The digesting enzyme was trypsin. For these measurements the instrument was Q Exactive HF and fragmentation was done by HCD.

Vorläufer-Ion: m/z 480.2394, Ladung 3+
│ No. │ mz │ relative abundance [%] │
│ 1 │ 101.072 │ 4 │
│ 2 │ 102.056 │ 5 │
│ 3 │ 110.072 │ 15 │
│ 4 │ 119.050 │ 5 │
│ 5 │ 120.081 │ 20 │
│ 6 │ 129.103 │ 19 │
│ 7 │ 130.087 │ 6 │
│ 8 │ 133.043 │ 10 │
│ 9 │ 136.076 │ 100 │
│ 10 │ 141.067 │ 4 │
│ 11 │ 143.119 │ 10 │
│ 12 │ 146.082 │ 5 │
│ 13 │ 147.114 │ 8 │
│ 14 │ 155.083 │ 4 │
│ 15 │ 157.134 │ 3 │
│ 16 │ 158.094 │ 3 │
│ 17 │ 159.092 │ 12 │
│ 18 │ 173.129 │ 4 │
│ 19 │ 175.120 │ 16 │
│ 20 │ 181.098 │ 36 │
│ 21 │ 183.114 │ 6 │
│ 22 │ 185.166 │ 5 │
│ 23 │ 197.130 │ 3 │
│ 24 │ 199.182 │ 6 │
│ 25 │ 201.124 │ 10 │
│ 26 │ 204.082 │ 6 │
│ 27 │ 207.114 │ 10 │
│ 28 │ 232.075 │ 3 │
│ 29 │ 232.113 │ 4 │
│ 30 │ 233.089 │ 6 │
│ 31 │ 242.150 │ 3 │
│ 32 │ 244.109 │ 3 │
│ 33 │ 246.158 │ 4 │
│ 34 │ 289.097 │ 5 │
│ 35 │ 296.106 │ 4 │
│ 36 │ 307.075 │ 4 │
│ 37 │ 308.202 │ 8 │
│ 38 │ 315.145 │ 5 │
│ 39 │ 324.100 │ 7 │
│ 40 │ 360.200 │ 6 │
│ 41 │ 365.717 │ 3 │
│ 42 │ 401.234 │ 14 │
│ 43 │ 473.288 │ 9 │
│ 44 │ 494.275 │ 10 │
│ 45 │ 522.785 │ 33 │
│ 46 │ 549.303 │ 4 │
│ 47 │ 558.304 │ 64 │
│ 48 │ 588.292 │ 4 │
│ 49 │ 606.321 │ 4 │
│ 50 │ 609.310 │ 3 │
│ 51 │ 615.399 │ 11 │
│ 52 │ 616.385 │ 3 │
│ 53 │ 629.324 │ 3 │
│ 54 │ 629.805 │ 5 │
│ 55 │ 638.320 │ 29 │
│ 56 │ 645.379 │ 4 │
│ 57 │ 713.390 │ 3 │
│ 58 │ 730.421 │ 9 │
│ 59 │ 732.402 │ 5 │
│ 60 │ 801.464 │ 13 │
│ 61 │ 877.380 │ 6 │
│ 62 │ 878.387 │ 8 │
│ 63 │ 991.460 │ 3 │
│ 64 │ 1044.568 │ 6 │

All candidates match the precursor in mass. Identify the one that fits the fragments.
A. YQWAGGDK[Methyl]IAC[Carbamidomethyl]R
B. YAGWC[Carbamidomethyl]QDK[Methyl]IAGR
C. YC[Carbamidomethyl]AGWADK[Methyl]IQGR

Answer C: YC[Carbamidomethyl]AGWADK[Methyl]IQGR.

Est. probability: 0.90
Fragment assignments: 175.120 = y(1); 360.200 = y(3); 473.288 = y(4); 615.399 = y(5); 308.202 = y(5)²⁺; 730.421 = y(6); 365.717 = y(6)²⁺; 801.464 = y(7); 401.234 = y(7)²⁺; 494.275 = y(8)²⁺; 1044.568 = y(9); 522.785 = y(9)²⁺; 558.304 = y(10)²⁺; 638.320 = y(11)²⁺; 324.100 = b(2); 158.094 = y(1)-NH3; 713.390 = y(6)-NH3; 549.303 = y(10)-H2O²⁺; 629.805 = y(11)-NH3²⁺; 296.106 = a(2); 204.082 = internal C[Carbamidomethyl]A-CO; 232.075 = internal C[Carbamidomethyl]A; 242.150 = internal IQ; 244.109 = internal GW; 289.097 = internal C[Carbamidomethyl]AG; 315.145 = internal AGW; 101.072 = imm. Q; 133.043 = imm. C(cam); 136.076 = imm. Y; 159.092 = imm. W